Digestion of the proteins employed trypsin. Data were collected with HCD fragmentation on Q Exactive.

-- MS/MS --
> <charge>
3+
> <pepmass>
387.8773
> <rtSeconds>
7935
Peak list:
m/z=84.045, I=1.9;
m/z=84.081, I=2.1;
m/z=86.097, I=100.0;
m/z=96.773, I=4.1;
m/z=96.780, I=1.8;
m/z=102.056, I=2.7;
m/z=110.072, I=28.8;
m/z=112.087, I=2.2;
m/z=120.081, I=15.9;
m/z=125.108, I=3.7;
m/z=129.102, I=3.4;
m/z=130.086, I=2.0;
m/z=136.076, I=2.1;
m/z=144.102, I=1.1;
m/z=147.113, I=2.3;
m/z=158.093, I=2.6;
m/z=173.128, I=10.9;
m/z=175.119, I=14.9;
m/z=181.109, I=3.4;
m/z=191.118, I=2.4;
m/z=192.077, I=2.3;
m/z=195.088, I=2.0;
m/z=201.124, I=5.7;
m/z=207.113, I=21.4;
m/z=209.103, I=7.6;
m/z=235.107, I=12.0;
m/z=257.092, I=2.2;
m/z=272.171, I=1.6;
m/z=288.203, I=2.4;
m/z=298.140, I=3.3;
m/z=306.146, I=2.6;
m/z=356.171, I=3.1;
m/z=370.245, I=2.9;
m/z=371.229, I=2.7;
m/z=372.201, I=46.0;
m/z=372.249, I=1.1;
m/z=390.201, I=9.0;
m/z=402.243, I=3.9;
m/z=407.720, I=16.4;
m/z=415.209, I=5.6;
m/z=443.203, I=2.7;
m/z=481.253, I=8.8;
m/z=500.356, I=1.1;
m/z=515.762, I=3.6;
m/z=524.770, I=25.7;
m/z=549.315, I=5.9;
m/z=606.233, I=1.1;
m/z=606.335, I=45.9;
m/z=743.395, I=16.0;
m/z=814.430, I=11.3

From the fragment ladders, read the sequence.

Since the precursor at m/z 387.8773 has charge 3+, its neutral mass is 1160.610 Da.

y series, read from the C-terminus, beginning at water plus a proton (19.018):
y1 175.119: +156.101 = R
y2 288.203: +113.084 = L/I
y3 402.243: +114.040 = N
y4 549.315: +147.072 = F
y5 606.335: +57.020 = G
y6 743.395: +137.060 = H
y7 814.430: +71.035 = A
Subtracting the last y ion from MH+: 347.19 = an open gap

Putting the steps together: <gap 347.19>AHGFNLR. This is not a full sequence. I and L are not distinguished.

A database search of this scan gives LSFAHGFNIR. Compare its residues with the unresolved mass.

The gap of 347.19 is LSF, calculated 347.185.
Whole peptide: calculated 1160.609 Da, measured 1160.610.

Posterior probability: 99%
Ions assigned: 86.097 -> immonium L/I, 372.201 -> y6^2, 606.335 -> y5, 110.072 -> immonium H, 524.770 -> y9^2, 207.113 -> internal SF-CO, 407.720 -> y7^2, 743.395 -> y6, 120.081 -> immonium F, 175.119 -> y1, 235.107 -> internal SF, 814.430 -> y7, 173.128 -> a2, 481.253 -> y8^2, 209.103 -> internal AH, 549.315 -> y4, 201.124 -> b2, 402.243 -> y3, 515.762 -> y9-H2O^2, 181.109 -> internal AH-CO, 356.171 -> internal FAH, 443.203 -> internal SFAH, 158.093 -> y1-NH3, 306.146 -> internal SFA, 288.203 -> y2, 112.087 -> immonium R-NH3, 195.088 -> internal HG